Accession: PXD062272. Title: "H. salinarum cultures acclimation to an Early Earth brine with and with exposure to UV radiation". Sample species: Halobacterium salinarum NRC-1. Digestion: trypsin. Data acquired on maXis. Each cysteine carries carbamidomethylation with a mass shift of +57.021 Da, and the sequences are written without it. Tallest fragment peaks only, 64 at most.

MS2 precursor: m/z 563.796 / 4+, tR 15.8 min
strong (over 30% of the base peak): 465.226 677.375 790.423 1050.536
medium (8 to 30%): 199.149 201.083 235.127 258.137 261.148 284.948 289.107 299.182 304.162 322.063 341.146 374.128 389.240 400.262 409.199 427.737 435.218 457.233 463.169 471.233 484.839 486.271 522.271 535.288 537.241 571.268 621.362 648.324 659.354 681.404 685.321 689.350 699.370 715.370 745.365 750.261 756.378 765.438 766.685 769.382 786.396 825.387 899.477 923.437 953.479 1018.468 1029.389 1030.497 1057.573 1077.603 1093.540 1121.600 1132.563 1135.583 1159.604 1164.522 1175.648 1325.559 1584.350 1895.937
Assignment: VEKPTSGSLFGVPYNFERPK
How sure: very likely, 90%
Other candidates: none
Molecular formula: C104H158N26O30
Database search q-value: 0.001
From protein: DUF5808 domain-containing protein (VNG_2044H, Q9HNL7)
Residues: 2-21
Protein's organism: Halobacterium salinarum
Observed mass: 2251.155 Da
Residues whose order the peaks leave open: V1-K3, P4-G7, F10-V12, N15-E17, R18-K20
Fragment annotation: 1050.536 -> y(8) | 790.423 -> y(6) | 400.262 -> y(3) | 953.479 -> y(7) | 1895.937 -> y(17) | 786.396 -> b(8) | 899.477 -> b(9) | 659.354 -> y(5)-NH3 | 769.382 -> b(8)-NH3 | 699.370 -> b(7) | 304.162 -> internal-FGV | 1132.563 -> y(9)-NH3